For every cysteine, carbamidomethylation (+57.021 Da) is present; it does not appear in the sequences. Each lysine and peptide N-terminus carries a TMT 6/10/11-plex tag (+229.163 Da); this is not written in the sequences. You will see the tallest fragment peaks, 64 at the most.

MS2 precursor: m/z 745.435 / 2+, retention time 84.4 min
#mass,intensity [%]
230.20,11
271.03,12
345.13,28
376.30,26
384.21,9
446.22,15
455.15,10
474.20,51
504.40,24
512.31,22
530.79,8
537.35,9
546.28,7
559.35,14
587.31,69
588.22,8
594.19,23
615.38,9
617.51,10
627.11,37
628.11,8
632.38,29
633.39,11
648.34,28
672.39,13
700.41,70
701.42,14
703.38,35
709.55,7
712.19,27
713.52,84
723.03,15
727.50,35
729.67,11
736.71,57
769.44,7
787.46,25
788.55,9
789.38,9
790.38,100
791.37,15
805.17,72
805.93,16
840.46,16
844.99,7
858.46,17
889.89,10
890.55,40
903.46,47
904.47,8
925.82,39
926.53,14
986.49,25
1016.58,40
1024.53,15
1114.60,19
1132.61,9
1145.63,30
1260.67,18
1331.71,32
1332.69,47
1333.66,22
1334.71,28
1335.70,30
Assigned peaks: 376.30 y1 +K | 504.40 y2 +Q | 632.38 y3 +Q | 703.38 y4 +A | 790.38 y5 +S | 903.46 y6 +I | 1016.58 y7 +L | 1145.63 y8 +E | 345.13 b1 +D | 474.20 b2 +E | 587.31 b3 +L | 700.41 b4 +I | 787.46 b5 +S | 858.46 b6 +A | 986.49 b7 +Q | 1114.60 b8 +Q | 615.38 y3-NH3 | 769.44 b5-H2O | 840.46 b6-H2O | 446.22 a2 | 559.35 a3 | 672.39 a4 | 736.71 p-H2O++ | 588.22 b3 13C | 633.39 y3 13C | 701.42 b4 13C | 788.55 b5 13C | 791.37 y5 13C | 904.47 y6 13C
Best candidate: DELISAQQK (secure, 99%)
PTMs: only the fixed ones
Chemical formula: C59[13C]8H114N14[15N]2O21
Calculated mass: 1488.8554 Da
Share of listed intensity explained: 51%
Backbone bonds with an ion: 8 of 8
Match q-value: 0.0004
Protein match: A-kinase anchor protein 9 (Akap9, Q70FJ1)
Position in protein: 1113-1121

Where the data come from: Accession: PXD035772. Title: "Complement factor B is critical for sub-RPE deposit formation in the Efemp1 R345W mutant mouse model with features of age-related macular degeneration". This one is from Mus musculus. Enzymatic digestion was performed using trypsin. Spectra were recorded on Orbitrap Fusion Lumos using CID fragmentation. The fragment scans are low resolution (about ±0.5 m/z).